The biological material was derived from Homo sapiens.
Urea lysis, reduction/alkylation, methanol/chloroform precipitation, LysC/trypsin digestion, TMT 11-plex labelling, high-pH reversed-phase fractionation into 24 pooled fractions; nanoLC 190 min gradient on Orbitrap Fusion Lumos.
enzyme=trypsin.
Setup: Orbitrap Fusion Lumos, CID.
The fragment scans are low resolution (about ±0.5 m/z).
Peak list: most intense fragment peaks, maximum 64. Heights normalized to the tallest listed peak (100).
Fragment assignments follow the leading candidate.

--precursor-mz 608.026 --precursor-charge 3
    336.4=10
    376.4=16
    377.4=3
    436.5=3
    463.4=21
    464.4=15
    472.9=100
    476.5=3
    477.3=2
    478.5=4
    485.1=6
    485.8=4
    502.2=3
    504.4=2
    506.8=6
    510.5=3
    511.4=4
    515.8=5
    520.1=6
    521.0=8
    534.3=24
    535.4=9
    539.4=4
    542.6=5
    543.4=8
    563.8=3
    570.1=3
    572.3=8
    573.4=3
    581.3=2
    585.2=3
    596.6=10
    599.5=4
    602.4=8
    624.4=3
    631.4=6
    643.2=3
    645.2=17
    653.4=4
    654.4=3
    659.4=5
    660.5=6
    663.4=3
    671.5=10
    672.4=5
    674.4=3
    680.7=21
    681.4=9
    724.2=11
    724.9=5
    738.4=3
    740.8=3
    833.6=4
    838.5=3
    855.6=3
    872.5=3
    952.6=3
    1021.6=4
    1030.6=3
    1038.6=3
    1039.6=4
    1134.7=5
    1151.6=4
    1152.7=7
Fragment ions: 376.4 = y1 | 463.4 = y2 | 534.3 = y3 | 671.5 = y4 | 336.4 = y4++ | 436.5 = y6++ | 838.5 = b5 | 1038.6 = b7 | 1151.6 = b8 | 645.2 = b9++ | 680.7 = b10++ | 724.2 = b11++ | 653.4 = y4-H2O | 602.4 = precursor-H2O+++ | 377.4 = y1 isotope | 535.4 = y3 isotope | 672.4 = y4 isotope
Interpretation: (tmt)-IFFNSLSLHASK(tmt), probability 0.99
Monoisotopic mass: 1821.0554 Da | Share of listed intensity explained: 36% | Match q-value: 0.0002 | From protein: Conserved oligomeric Golgi complex subunit 6 (COG6, Q9Y2V7)